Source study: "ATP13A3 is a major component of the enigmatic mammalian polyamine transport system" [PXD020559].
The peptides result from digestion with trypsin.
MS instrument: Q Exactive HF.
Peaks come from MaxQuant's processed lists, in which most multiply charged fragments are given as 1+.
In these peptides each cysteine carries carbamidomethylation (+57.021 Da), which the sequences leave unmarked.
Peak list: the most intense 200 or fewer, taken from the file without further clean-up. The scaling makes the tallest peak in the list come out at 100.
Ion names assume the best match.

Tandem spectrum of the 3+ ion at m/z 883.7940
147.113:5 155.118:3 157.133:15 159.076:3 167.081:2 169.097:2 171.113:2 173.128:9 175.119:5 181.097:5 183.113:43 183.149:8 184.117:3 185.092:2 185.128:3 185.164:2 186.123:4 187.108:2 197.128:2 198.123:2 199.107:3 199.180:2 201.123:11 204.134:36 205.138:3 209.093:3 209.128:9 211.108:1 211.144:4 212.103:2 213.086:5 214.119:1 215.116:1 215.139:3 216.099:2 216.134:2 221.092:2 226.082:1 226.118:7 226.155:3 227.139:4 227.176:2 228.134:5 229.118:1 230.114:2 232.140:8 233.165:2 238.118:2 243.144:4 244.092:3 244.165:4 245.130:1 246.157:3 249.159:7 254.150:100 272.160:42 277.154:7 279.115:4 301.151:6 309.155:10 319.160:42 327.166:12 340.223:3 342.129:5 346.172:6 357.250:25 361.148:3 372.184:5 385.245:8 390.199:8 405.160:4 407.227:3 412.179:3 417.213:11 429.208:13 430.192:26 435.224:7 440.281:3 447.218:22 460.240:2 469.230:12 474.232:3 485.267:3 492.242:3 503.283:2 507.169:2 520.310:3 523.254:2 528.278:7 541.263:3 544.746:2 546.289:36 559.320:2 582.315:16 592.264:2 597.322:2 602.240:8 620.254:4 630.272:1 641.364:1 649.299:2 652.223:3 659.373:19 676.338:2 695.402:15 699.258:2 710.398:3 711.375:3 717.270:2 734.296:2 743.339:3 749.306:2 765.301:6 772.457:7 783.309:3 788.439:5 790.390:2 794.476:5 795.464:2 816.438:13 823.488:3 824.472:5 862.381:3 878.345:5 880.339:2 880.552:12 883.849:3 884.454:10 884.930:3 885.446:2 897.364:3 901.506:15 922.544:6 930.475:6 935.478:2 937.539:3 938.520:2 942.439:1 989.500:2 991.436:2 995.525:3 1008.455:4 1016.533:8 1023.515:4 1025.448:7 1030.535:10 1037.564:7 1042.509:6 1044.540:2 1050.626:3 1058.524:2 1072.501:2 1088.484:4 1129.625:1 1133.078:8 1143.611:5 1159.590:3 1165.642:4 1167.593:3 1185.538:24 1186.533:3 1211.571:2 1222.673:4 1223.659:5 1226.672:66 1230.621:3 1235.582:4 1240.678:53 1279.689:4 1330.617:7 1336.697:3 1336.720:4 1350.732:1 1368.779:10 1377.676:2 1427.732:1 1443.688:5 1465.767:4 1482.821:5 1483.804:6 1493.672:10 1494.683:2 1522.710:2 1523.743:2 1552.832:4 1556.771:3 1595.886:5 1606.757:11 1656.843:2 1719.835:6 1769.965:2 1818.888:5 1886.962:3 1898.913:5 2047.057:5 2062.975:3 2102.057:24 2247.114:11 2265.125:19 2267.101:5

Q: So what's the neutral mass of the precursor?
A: Neutral mass: 2648.360 Da; formula: (m/z − 1.00728) × 3.

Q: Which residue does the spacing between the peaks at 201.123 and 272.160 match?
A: The observed gap, 71.037, agrees with the residue mass of alanine (A), 71.037.

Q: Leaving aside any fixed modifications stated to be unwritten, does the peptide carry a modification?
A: Yes, list deamidation on N22.

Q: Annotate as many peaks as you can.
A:
| m/z | ion |
|---|---|
| 147.113 | y_1 +K |
| 204.134 | y_2 +G |
| 319.160 | y_3 +N(+0.98) |
| 447.218 | y_4 +Q |
| 546.289 | y_5 +V |
| 659.373 | y_6 +I |
| 772.457 | y_7 +I |
| 901.506 | y_8 +E |
| 1030.535 | y_9 +E |
| 1143.611 | y_10 +I |
| 1240.678 | y_11 +P |
| 1368.779 | y_12 +K |
| 1482.821 | y_13 +N |
| 1595.886 | y_14 +L |
| 1886.962 | y_16 +CM |
| 2102.057 | y_19 +GGT |
| 2265.125 | y_20 +Y |
| 1133.078 | y_20 2+ |
| 201.123 | b_2 +LS |
| 272.160 | b_3 +A |
| 385.245 | b_4 +I |
| 186.123 | y_2-H2O |
| 187.108 | y_2-NH3 |
| 301.151 | y_3-H2O |
| 429.208 | y_4-H2O |
| 430.192 | y_4-NH3 |
| 1222.673 | y_11-H2O |
| 1223.659 | y_11-NH3 |
| 935.478 | y_16-NH3 2+ |
| 2247.114 | y_20-H2O |
| 183.113 | b_2-H2O |
| 254.150 | b_3-H2O |
| 173.128 | a_2 |
| 244.165 | a_3 |
| 357.250 | a_4 |
| 157.133 | int. AI-CO |
| 159.076 | int. SA |
| 183.149 | int. PI-CO |
| 185.128 | int. AI |
| 199.180 | int. II-CO |
| 211.144 | int. PI |
| 216.099 | int. GGT |
| 221.092 | int. YG |
| 226.155 | int. KP |
| 227.176 | int. II |
| 228.134 | int. LN |
| 243.144 | int. NK |
| 244.092 | int. QN(+0.98) |
| 245.130 | int. ML |
| 249.159 | int. IY-CO |
| 277.154 | int. IY |
| 405.160 | int. CML |
| 435.224 | int. SAIY |
| 469.230 | int. PIEE |
| 582.315 | int. PIEEI |
| 695.402 | int. PIEEII |
| 184.117 | b_2-H2O 13C |
| 205.138 | y_2 13C |

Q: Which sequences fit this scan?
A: LSAIYGGTCMLNKPIEEIIVQN(+0.98)GK
Conf.: 0.99

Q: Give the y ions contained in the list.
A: y1, y2, y3, y4, y5, y6, y7, y8, y9, y10, y11, y12, y13, y14, y16, y19 and y20.

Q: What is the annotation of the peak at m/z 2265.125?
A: Ion: y_20. m/z: 2265.125. Corresponds to the last 20 residues (YGGTCMLNKPIEEIIVQNGK), charge 1+.